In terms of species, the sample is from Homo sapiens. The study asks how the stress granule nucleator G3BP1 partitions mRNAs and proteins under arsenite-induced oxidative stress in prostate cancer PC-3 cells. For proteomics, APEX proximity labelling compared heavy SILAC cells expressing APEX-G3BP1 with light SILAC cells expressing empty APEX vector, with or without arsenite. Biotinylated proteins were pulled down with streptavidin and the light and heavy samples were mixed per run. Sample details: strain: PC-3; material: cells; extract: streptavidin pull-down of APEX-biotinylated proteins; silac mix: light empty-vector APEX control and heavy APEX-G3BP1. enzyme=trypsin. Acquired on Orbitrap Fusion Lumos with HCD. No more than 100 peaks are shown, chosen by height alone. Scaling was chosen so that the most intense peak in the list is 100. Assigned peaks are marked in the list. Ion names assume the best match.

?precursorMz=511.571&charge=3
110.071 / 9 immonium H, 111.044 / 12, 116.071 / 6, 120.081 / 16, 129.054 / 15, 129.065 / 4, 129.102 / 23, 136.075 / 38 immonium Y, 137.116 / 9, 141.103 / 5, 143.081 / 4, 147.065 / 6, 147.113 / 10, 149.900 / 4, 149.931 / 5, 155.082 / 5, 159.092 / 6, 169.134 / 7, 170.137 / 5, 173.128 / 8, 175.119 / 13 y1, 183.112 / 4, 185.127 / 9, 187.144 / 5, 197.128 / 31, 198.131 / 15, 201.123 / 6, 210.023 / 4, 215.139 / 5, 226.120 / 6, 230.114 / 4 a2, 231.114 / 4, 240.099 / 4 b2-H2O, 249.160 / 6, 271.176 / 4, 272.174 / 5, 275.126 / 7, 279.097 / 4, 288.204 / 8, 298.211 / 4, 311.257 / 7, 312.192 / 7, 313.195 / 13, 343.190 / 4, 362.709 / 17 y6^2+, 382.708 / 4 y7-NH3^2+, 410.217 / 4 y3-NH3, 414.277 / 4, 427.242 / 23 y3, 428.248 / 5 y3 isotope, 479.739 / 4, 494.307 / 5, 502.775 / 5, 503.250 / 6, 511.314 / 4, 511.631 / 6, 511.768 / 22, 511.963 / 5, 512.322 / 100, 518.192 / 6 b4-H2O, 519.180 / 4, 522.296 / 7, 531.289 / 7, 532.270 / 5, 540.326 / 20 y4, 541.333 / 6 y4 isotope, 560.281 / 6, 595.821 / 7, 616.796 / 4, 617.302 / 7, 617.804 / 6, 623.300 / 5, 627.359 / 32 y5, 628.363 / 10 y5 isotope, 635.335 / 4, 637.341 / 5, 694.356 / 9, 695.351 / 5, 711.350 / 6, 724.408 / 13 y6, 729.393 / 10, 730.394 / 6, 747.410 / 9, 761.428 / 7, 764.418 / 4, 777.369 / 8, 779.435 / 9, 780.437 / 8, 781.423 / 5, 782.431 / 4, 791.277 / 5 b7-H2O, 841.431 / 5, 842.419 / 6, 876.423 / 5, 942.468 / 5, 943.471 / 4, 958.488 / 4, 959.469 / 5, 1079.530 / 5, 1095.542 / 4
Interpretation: QEYDESGPSIVH[Oxidation]R
Estimated probability: 75%
Observed mass: 1531.691 Da